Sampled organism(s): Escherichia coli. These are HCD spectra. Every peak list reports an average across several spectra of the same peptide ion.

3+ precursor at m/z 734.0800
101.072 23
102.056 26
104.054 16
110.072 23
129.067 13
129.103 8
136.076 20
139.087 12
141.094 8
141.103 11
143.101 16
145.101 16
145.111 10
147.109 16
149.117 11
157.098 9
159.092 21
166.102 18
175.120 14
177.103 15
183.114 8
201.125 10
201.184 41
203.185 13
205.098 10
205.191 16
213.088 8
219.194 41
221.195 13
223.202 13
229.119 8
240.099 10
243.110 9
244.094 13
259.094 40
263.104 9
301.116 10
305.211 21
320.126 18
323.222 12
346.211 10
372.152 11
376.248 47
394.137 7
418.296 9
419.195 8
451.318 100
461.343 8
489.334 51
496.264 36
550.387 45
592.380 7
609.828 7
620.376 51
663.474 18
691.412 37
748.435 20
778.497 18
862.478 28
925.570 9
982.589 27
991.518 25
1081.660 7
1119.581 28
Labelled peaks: 451.318 y1 | 489.334 b2 | 620.376 b3 | 376.248 b1 | 550.387 y2 | 691.412 b4 | 1119.581 b8 | 862.478 b6 | 982.589 y6 | 102.056 E immonium | 991.518 b7 | 101.072 Q immonium | 305.211 intact tag | 748.435 b5 | 320.126 int. GFD | 663.474 y3 | 778.497 y4 | 104.054 M immonium | 177.103 int. GF-CO | 129.067 int. AG | 244.094 int. NE | 372.152 int. NEQ | 301.116 int. GNE | 205.098 int. GF | 201.125 int. DL-CO | 157.098 int. VG | 243.110 int. AGN | 263.104 int. FD | 925.570 y5 | 229.119 int. DL | 461.343 a2 | 419.195 int. VGFD | 129.103 int. VG-CO | 592.380 a3 | 1081.660 y7
What it could be:
1. [iTRAQ8plex]-ALMAGNEQVGFDLVK[iTRAQ8plex]: high
PTMs: an iTRAQ 8-plex tag on the N-terminus and an iTRAQ 8-plex tag on K15
Cleavages seen: 14 of 14
Protein match: Deoxyribose-phosphate aldolase (deoC, P0A6L0)
Location: 109-123
Protein's organism: Escherichia coli